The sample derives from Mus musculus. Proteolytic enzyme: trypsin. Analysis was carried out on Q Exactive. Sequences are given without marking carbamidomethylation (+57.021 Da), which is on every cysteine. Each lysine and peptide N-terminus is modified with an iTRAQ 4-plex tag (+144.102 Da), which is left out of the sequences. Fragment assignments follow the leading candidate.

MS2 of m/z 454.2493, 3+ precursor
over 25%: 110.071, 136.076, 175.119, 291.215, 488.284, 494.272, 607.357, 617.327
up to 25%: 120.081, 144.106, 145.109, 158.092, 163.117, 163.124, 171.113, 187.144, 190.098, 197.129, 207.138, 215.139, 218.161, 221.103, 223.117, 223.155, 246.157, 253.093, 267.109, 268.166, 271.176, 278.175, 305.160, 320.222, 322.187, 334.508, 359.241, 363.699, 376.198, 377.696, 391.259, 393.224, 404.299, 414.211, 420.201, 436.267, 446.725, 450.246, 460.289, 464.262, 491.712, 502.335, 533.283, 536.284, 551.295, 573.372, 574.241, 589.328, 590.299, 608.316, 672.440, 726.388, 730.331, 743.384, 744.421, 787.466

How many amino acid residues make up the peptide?
A total of 10 residues.

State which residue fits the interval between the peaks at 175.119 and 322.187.
They sit 147.068 apart, and that matches phenylalanine (F) (residue mass 147.068).

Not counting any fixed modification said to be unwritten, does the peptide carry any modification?
No, none to report.

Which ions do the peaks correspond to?
y1 at 175.119, y2 at 322.187, y3 at 393.224, y4 at 494.272, y5 at 607.357, y6 at 744.421, b1 at 246.157, b2 at 359.241, b3 at 488.284, b4 at 617.327, b5 2+ at 377.696, y1-NH3 at 158.092, y2-NH3 at 305.160, y3-NH3 at 376.198, a1 at 218.161, a3 at 460.289, a4 at 589.328, internal-IT-CO at 187.144, internal-IT-H2O at 197.129, internal-IT at 215.139, internal-EH at 267.109, H immonium at 110.071, F immonium at 120.081, tag ion at 145.109

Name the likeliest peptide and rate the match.
TLEEHITAFR, 99%